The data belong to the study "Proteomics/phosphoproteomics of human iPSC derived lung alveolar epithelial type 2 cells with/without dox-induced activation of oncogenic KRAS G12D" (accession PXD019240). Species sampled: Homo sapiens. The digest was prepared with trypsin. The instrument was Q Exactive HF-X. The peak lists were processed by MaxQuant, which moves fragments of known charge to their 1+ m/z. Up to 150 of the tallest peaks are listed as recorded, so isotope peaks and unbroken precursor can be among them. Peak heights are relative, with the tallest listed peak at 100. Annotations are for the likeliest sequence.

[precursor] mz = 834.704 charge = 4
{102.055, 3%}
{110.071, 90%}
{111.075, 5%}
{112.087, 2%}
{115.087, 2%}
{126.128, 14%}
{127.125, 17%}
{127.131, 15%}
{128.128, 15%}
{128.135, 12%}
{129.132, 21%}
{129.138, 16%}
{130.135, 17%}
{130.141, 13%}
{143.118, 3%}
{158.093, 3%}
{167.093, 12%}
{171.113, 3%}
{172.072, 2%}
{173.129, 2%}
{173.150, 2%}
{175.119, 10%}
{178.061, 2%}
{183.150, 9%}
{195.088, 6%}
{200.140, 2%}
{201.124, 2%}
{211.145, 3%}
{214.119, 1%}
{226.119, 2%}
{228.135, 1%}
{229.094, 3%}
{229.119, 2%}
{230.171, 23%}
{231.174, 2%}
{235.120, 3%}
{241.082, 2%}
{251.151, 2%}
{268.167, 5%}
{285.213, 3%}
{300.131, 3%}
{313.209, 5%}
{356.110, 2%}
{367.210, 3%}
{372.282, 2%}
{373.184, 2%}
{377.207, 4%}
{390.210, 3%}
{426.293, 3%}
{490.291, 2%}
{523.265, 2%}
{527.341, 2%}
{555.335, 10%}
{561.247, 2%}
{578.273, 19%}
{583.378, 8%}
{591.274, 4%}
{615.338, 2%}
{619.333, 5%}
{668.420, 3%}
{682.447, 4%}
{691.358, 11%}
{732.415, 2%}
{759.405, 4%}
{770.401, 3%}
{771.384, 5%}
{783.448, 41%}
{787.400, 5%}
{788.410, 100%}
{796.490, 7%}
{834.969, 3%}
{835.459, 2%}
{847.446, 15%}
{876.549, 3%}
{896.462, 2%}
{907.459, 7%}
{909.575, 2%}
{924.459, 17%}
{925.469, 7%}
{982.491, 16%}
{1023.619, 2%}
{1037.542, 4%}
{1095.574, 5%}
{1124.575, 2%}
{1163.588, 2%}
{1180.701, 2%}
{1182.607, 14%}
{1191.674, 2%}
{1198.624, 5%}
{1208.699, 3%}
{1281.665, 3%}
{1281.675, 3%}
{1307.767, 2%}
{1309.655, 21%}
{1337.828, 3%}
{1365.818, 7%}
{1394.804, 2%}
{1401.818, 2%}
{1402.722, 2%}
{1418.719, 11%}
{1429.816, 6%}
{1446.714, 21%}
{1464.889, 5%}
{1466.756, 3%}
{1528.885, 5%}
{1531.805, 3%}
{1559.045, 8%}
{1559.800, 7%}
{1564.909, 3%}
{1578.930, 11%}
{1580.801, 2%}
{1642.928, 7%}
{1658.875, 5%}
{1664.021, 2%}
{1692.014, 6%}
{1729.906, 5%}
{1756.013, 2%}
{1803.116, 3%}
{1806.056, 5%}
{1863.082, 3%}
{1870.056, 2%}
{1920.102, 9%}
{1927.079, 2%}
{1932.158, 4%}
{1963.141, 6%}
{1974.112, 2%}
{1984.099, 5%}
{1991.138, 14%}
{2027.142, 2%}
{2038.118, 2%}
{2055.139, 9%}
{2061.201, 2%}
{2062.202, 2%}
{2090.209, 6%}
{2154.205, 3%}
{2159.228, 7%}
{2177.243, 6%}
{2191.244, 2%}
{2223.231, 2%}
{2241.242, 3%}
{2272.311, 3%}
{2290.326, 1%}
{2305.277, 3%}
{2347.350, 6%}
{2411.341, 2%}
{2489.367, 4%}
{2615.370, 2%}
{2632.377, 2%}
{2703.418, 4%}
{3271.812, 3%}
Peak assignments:
175.12	y1
390.21	y4
578.27	y6
691.36	y7
788.41	y8
982.49	y10
1095.57	y11
1182.61	y12
1281.68	y13
1466.76	y16
1580.80	y17
2489.37	y23
377.21	b1
490.29	b2
619.33	b3
732.42	b4
847.45	b5
1429.82	b8
1528.89	b9
1642.93	b10
1756.01	b11
1870.06	b12
1927.08	b13
1984.10	b14
2055.14	b15
2154.21	b16
2241.24	b17
2411.34	b19
158.09	y1-NH3
373.18	y4-NH3
561.25	y6-NH3
770.40	y8-H2O
771.38	y8-NH3
907.46	y9-H2O
426.29	b2-CH4SO
555.34	b3-CH4SO
668.42	b4-CH4SO
783.45	b5-CH4SO
1365.82	b8-CH4SO
1464.89	b9-CH4SO
1578.93	b10-CH4SO
1692.01	b11-CH4SO
1806.06	b12-CH4SO
1863.08	b13-CH4SO
1920.10	b14-CH4SO
1991.14	b15-CH4SO
2038.12	b15-NH3
2090.21	b16-CH4SO
2177.24	b17-CH4SO
2223.23	b17-H2O
2290.33	b18-CH4SO
2347.35	b19-CH4SO
1401.82	a8
2027.14	a15
143.12	internal-AV-CO
167.09	internal-GH-CO
171.11	internal-AV
172.07	internal-NG
173.13	internal-SL-CO
183.15	internal-PI-CO
195.09	internal-GH
200.14	internal-NI-CO
201.12	internal-SL
211.15	internal-PI
214.12	internal-VN
226.12	internal-PQ
228.14	internal-NI
229.09	internal-NGG
229.12	internal-ID
235.12	internal-HP
268.17	internal-PIG
300.13	internal-NGGA
583.38	internal-PQK[TMT6plex]
682.45	internal-PQK[TMT6plex]V
796.49	internal-PQK[TMT6plex]VN
909.58	internal-PQK[TMT6plex]VNI
102.06	imm E
110.07	imm H
112.09	imm R-NH3
230.17	intact tag
126.13	reporter
127.13	reporter
127.13	reporter
128.13	reporter
128.14	reporter
129.13	reporter
129.14	reporter
130.14	reporter
130.14	reporter
111.08	imm H iso1
231.17	intact tag iso1
Leading candidate: [TMT6plex]-M[Oxidation]LEIDPQK[TMT6plex]VNINGGAVSLGHPIGMSGAR
Estimated confidence: 0.99
Other candidates: none in contention
Explained intensity: 76%
Organism: Homo sapiens